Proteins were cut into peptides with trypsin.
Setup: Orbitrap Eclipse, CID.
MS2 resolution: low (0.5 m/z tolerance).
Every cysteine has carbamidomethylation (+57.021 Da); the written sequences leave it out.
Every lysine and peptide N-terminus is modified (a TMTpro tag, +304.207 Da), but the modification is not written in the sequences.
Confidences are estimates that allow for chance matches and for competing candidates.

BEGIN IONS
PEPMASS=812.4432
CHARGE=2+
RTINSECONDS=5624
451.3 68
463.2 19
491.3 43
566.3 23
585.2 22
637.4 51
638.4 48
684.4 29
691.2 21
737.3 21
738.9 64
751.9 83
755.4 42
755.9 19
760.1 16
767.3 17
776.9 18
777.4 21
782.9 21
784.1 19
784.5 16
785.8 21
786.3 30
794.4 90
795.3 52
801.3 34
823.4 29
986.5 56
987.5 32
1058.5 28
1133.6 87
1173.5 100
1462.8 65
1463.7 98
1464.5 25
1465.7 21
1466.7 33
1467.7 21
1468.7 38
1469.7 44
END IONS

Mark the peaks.
m/z 451.3: y1
m/z 566.3: y2
m/z 637.4: y3
m/z 823.4: y4
m/z 986.5: y5
m/z 1133.6: y6
m/z 491.3: b1
m/z 801.3: b3
m/z 1058.5: b5
m/z 1173.5: b6
m/z 463.2: a1

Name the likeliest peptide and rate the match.
WFYWADK
Estimated confidence: 99%
Other candidates: -